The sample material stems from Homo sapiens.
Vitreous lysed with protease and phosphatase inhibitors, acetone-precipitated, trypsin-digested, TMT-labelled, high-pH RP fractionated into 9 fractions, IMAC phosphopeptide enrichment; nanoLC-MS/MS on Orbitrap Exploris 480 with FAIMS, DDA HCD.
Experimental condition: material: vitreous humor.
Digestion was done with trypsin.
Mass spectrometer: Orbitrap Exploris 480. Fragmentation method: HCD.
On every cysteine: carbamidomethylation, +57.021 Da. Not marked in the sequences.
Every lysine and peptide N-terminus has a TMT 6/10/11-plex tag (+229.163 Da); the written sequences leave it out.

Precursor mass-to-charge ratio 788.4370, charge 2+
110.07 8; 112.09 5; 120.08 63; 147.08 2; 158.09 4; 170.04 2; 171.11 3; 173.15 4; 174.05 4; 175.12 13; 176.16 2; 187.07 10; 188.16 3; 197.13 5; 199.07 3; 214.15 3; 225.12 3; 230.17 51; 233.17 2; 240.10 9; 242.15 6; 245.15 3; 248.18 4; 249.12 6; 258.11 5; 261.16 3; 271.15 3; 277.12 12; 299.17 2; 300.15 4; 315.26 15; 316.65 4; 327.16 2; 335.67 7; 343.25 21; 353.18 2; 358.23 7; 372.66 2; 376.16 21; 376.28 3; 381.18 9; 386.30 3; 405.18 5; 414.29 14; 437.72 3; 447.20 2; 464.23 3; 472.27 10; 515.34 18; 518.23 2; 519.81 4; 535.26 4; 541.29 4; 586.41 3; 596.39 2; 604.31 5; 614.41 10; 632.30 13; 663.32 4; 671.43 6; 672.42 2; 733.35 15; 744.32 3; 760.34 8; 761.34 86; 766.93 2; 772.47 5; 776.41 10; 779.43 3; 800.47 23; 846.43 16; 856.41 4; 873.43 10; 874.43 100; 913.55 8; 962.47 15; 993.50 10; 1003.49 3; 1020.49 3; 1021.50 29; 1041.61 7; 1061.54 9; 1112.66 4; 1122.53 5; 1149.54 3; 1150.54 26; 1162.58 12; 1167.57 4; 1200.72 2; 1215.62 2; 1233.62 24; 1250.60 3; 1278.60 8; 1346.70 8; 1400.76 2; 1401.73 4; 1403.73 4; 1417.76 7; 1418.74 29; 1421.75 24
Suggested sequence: LATVGELQAAW[Dioxidation]R
Reliability: 0.90
Other candidates: none
Modified residues: dioxidation on W11 | Backbone bonds with an ion: 10 of 11 | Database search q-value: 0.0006 | Species: Homo sapiens | Precursor neutral mass: 1574.859 Da
Assigned peaks: 112.09 Imm-R-NH3; 158.09 y1-NH3; 175.12 y1; 230.17 intact tag; 300.15 internal GEL; 315.26 a1; 343.25 b1; 376.16 y2-NH3; 386.30 a2; 414.29 b2; 447.20 y3-NH3; 464.23 y3; 515.34 b3; 518.23 y4-NH3; 535.26 y4; 586.41 a4; 596.39 b4-H2O; 614.41 b4; 663.32 y5; 671.43 b5; 772.47 a6; 776.41 y6; 779.43 parent-H2O++; 800.47 b6; 913.55 b7; 962.47 y8; 1041.61 b8; 1061.54 y9; 1112.66 b9; 1162.58 y10; 1215.62 y11-H2O; 1233.62 y11